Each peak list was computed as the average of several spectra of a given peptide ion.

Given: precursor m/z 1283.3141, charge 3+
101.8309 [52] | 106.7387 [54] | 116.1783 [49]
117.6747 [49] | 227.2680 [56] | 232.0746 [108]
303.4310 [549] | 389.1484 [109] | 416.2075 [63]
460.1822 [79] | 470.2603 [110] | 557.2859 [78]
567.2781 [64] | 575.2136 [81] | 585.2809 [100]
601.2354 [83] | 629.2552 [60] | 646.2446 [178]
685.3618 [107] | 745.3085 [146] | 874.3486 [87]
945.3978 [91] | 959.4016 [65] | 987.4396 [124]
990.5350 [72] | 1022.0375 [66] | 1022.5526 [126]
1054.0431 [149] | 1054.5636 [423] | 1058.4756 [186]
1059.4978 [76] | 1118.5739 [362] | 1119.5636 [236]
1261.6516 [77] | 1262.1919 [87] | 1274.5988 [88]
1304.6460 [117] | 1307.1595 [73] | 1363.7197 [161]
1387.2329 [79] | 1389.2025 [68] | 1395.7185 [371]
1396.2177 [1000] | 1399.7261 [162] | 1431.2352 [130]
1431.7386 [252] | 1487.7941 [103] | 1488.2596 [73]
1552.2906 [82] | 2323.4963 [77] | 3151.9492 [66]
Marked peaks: 1396.2177 is y(27) 2+ iso1; 1054.5636 is y(10)-CH4SO; 1395.7185 is y(27) 2+; 1118.5739 is y(10); 1431.7386 is y(28) 2+ iso1; 1119.5636 is y(10) iso1; 1058.4756 is b(10); 646.2446 is b(6); 1399.7261 is y(13)-H2O; 1363.7197 is y(27)-CH4SO 2+; 1054.0431 is y(20) 2+; 745.3085 is b(7); 1431.2352 is y(28) 2+; 1022.5526 is y(20)-CH4SO 2+ iso1; 987.4396 is b(9); 1304.6460 is y(12); 389.1484 is C[Carbamidomethyl]LD internal; 232.0746 is b(2); 1487.7941 is y(29) 2+; 585.2809 is PGDTTL internal; 874.3486 is b(8); 1552.2906 is y(30) 2+; 575.2136 is b(5); 1387.2329 is y(27)-NH3 2+; 460.1822 is b(4); 1022.0375 is y(20)-CH4SO 2+
Peptide call: AC[Carbamidomethyl]LDDAVELAPGDTTLVPTGLAIHIADPSLAAM[Oxidation]M[Oxidation]LPR - good, 90%
Mods: carbamidomethylation on C2, oxidation on M33 and oxidation on M34 | Formula: C166H275N43O55S3 | Bond coverage: 11 of 36

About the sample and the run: Material from Escherichia coli was analysed. MS2 fragmentation method: HCD.